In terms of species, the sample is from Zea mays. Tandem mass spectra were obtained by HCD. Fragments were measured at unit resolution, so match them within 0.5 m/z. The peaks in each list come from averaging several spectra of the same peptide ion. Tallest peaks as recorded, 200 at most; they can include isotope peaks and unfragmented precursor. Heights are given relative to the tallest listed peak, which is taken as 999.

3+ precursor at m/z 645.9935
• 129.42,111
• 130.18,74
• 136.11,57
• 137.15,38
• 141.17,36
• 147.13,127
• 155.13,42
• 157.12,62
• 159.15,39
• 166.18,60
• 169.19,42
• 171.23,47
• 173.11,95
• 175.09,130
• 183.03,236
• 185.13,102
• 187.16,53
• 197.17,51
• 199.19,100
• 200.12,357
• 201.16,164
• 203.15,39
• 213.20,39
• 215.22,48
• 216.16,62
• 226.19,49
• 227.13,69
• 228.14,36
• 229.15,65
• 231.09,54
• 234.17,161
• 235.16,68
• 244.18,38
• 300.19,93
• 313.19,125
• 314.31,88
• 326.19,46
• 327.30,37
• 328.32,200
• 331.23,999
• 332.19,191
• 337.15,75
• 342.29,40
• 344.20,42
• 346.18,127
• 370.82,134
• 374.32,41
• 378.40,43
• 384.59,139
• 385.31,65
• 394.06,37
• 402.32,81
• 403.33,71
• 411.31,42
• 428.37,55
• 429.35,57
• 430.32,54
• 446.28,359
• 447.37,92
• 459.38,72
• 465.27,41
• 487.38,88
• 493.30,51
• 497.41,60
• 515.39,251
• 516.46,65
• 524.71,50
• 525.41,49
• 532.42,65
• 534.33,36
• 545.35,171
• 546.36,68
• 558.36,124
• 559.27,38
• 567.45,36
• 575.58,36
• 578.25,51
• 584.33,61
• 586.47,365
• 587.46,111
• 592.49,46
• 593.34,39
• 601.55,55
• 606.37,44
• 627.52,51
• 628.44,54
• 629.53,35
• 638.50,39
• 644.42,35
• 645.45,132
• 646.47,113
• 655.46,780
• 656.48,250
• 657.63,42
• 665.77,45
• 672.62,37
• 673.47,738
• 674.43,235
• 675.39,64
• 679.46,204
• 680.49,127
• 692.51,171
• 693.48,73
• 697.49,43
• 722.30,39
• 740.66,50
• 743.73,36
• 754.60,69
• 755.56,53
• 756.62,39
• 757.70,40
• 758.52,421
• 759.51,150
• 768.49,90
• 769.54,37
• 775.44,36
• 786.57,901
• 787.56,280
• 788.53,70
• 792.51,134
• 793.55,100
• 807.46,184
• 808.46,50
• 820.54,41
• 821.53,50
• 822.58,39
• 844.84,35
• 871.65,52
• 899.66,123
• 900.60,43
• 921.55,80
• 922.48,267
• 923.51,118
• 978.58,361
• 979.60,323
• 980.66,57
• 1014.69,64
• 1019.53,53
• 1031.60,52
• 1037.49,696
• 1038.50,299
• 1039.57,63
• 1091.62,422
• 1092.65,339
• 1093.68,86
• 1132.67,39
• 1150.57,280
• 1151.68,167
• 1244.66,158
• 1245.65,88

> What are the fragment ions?
331.23 (y3) | 786.57 (b8) | 655.46 (b7-H2O) | 673.47 (b7) | 1037.49 (y9) | 758.52 (a8) | 586.47 (b6) | 446.28 (y4) | 200.12 (a2) | 1038.50 (y9 M+1) | 1150.57 (y10) | 787.56 (b8 M+1) | 922.48 (y8) | 515.39 (b5) | 656.48 (b7-H2O M+1) | 807.46 (y7) | 692.51 (y6) | 545.35 (y5) | 1151.68 (y10 M+1) | 234.17 (y2) | 1244.66 (b12) | 147.13 (y1) | 558.36 (a6) | 899.66 (b9) | 923.51 (y8 M+1) | 587.46 (b6 M+1) | 447.37 (y4 M+1) | 1245.65 (b12 M+1) | 487.38 (a5) | 402.32 (b4) | 693.48 (y6 M+1) | 546.36 (y5 M+1) | 516.46 (b5 M+1) | 1014.69 (b10) | 216.16 (y2-H2O) | 808.46 (y7 M+1) | 900.60 (b9 M+1)

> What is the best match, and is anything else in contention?
#1 RASSLASLLDDDFVDPSK [0.99]

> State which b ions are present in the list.
b4, b5, b6, b7, b8, b9, b10 and b12.